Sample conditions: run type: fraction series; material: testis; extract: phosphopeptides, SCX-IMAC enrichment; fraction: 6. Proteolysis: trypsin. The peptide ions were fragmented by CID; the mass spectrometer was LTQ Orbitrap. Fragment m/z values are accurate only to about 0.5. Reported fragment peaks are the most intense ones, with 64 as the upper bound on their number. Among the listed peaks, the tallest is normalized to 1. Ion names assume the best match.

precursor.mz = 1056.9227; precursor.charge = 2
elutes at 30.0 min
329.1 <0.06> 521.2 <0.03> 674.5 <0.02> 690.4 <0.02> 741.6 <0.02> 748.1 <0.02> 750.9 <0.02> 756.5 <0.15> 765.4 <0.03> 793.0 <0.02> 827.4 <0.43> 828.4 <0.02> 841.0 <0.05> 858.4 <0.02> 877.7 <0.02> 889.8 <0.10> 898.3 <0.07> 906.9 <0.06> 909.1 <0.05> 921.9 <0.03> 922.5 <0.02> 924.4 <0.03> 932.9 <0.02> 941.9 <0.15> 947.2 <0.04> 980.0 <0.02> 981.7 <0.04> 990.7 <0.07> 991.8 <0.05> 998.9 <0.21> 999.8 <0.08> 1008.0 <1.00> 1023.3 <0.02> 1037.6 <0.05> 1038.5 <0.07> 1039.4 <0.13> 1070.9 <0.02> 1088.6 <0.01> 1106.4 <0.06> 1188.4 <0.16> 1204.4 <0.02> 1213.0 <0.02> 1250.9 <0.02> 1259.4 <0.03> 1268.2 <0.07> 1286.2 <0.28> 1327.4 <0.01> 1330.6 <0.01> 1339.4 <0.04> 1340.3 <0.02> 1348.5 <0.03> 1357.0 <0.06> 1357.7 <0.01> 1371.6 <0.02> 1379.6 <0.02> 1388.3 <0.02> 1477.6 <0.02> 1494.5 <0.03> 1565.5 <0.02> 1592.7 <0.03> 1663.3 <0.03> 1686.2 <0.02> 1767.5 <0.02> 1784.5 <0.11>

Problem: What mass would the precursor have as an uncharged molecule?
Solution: Subtract 1.00728 from the m/z and multiply the result by 2: 2111.831 Da.

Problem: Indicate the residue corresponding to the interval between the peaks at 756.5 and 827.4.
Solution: Spacing 70.9 -> alanine (A), residue mass 71.0.

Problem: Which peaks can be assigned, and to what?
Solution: {"y5": 521.2, "y9": 909.1, "y12": 1286.2, "y17": 1784.5, "b3": 329.1, "b7": 756.5, "b8": 827.4, "b9": 924.4, "b10": 1037.6, "b11": 1204.4, "b13": 1348.5, "b14": 1477.6, "b15": 1592.7, "b17++": 889.8, "y12-H3PO4": 1188.4, "y12-H2O": 1268.2, "y13-H3PO4": 1259.4, "y13-H2O": 1339.4, "y14-H3PO4": 1388.3, "y17-NH3": 1767.5, "y18-H3PO4++": 921.9, "b11-H3PO4": 1106.4, "b14-H3PO4": 1379.6, "b15-H3PO4": 1494.5, "b16-H3PO4": 1565.5, "b17-H3PO4++": 841.0, "b18-H3PO4++": 898.3, "b19-H3PO4++": 941.9, "prec-H3PO4++": 1008.0, "b8 isotope": 828.4}

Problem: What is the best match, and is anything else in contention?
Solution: {"TARPNSEAPLS[Phospho]GSEDADDSN": "98%"}

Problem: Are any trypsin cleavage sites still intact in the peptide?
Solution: None present.

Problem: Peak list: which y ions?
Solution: y5, y9, y12 and y17.